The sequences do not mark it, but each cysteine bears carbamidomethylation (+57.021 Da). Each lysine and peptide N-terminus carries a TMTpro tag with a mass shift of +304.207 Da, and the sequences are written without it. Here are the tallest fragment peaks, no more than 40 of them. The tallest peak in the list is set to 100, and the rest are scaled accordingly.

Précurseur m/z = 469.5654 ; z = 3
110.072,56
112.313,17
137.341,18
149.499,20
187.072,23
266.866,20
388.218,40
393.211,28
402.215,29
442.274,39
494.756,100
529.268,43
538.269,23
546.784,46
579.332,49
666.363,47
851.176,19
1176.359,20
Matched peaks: [(442.274, "b1 +H"), (579.332, "b2 +H"), (666.363, "b3 +S"), (402.215, "b4++ +H"), (494.756, "b6++ +AN"), (538.269, "b7++ +S"), (187.072, "y2-NH3"), (393.211, "b4-H2O++"), (529.268, "b7-H2O++"), (110.072, "immonium H")]
Top candidate: HHSHANSQAN
Probability: 0.99
Elemental formula: C51[13C]7H88N20[15N]2O19
Intensity explained: 69%
Observed mass: 1405.674 Da
Peptide ends: one end was not made by the enzyme

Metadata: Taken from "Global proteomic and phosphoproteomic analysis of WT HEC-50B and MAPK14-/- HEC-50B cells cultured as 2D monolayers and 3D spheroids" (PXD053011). organism=Homo sapiens. Recorded for this sample: strain: HEC-50B; material: cells; time: 12 days culture; extract: phosphopeptides (Fe-NTA enrichment); mixed conditions: wild type and MAPK14 knockout, 2D monolayer and 3D spheroid; fraction: 2. Protease for the digest: trypsin. Measured on Orbitrap Exploris 480 (HCD).